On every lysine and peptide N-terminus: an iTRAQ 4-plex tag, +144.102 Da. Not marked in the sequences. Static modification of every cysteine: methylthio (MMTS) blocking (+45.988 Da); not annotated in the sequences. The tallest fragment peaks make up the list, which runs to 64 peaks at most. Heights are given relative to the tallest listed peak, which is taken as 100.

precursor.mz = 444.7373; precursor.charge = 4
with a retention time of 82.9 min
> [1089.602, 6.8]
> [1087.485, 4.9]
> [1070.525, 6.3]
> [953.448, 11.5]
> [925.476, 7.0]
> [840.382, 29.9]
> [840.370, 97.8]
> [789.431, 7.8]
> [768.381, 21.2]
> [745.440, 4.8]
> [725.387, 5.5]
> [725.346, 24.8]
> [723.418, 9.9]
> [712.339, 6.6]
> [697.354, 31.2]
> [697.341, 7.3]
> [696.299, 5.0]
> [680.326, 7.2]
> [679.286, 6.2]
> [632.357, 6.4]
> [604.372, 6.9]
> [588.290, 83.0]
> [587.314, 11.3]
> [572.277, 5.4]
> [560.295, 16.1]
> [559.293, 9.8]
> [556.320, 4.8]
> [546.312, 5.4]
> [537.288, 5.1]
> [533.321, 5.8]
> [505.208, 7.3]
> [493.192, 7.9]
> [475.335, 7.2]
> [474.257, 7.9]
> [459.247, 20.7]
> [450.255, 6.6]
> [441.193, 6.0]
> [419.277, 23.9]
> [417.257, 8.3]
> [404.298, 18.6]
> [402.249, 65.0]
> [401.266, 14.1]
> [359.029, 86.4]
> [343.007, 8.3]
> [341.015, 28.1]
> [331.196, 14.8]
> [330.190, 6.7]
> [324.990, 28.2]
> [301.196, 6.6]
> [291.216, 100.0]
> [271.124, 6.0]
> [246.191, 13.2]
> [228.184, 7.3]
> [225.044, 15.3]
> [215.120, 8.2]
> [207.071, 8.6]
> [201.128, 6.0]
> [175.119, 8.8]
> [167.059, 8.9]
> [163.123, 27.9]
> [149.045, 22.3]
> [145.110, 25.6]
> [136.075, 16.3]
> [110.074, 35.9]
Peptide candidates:
1. WQEHDLYGALQK (prob. 99%)
Theoretical neutral mass: 1774.9246 Da
Precursor error: -2.5 ppm
Share of listed intensity explained: 49%
Species: Acidithiobacillus ferrooxidans
Neutral mass: 1774.920 Da
Residues whose order the peaks leave open: W1-Q2, Y7-L10
Fragment matches:
| m/z | ion |
|---|---|
| 110.074 | immonium H |
| 136.075 | immonium Y |
| 145.110 | whole tag |
| 291.216 | y(1)+ |
| 401.266 | y(2)-H2O+ |
| 402.249 | y(2)-NH3+ |
| 419.277 | y(2)+ |
| 459.247 | b(2)+ |
| 560.295 | a(3)+ |
| 588.290 | b(3)+ |
| 697.354 | a(4)+ |
| 725.346 | b(4)+ |
| 840.370 | b(5)+ |
| 953.448 | b(6)+ |

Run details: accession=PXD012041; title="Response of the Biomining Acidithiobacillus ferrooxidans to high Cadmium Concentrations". Taxonomy: Acidithiobacillus ferrooxidans ATCC 53993. Peptides were produced with trypsin as the protease. The instrument in this experiment was TripleTOF 5600.